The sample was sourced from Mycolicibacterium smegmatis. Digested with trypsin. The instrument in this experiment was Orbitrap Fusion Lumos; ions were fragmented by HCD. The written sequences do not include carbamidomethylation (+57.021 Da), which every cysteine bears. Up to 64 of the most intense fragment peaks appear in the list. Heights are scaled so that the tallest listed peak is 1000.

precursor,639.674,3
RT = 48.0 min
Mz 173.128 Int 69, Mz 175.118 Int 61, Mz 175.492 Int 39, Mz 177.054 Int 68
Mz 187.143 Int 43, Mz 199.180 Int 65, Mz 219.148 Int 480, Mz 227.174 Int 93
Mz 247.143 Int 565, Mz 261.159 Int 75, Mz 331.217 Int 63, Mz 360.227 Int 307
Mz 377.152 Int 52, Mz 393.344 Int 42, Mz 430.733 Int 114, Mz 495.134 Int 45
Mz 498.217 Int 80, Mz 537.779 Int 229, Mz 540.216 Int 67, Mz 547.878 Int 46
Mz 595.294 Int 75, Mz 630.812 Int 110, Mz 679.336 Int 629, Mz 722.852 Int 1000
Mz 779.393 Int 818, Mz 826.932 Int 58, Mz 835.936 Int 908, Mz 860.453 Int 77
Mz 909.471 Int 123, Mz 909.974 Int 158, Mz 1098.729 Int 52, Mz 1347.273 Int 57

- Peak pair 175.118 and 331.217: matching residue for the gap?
  They sit 156.099 apart, and that matches arginine (R) (residue mass 156.101).

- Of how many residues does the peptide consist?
  Length: 17 residues.

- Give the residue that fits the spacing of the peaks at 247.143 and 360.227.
  Gap 113.084: leucine or isoleucine (L/I), residue mass 113.084.

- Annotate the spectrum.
  175.12 y1, 331.22 y2, 860.45 y7, 430.73 y7(2+), 537.78 y9(2+), 595.29 y10(2+), 630.81 y11(2+), 679.34 y12(2+), 722.85 y13(2+), 779.39 y14(2+), 835.94 y15(2+), 909.47 y16(2+), 247.14 b2, 360.23 b3, 826.93 y15-18(2+), 219.15 a2, 199.18 internal LL-28, 227.17 internal LL, 261.16 internal FL, 498.22 internal PADVD, 909.97 y16(2+) isotope

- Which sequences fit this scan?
  VFLLSPADVDVTAEERR
Posterior probability: 0.99

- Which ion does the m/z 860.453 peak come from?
  m/z 860.453 is assigned as y7, that is, the last 7 residues (VTAEERR), charge 1+.

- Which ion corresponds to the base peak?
  m/z 722.852 represents y13(2+), namely the last 13 residues (SPADVDVTAEERR), charge 2+.

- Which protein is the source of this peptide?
  Cell division protein SepF (sepF, A0R008), residues 187 to 203.